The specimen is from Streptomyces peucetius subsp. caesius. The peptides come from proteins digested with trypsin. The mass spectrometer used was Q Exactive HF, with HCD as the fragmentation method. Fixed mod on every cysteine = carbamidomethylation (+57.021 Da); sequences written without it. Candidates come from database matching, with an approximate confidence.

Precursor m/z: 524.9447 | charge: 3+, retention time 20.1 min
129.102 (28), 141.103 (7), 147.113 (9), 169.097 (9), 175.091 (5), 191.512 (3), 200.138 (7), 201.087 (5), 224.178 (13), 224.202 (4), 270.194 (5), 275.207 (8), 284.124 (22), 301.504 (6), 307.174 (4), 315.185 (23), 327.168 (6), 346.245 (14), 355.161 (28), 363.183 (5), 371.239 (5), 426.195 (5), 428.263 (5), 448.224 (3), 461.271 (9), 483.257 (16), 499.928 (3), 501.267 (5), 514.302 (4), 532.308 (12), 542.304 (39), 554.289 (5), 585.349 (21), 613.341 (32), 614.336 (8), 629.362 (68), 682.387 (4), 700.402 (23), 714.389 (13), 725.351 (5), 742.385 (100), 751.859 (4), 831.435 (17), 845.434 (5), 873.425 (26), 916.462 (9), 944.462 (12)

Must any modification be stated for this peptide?
No, none to report.

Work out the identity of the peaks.
ion	m/z
y1 +K	147.113
y2 +K	275.207
y3 +A	346.245
y4 +D	461.271
y5 +A	532.308
y6 +P	629.362
y6++	315.185
y7 +A	700.402
y8 +M	831.435
b2 +RL	270.194
b3 +T	371.239
b4 +G	428.263
b5 +N	542.304
b6 +A	613.341
b6++	307.174
b7 +E	742.385
b8 +M	873.425
b9 +A	944.462
y1-H2O	129.102
y5-H2O	514.302
y7-H2O	682.387
b7-NH3	725.351
b7-NH3++	363.183
a6	585.349
a7	714.389
a8	845.434
a9	916.462
internal-AP-CO	141.103
internal-AP	169.097
internal-AK	200.138
internal-AE	201.087
internal-PAD	284.124
internal-APAD	355.161
internal-PADAK	483.257

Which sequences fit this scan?
1. RLTGNAEMAPADAKK [confident, 99%]

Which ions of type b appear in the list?
b2, b3, b4, b5, b6, b7, b8 and b9.

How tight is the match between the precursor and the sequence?
Since the calculated m/z is 524.9436, the error works out to +2.1 ppm.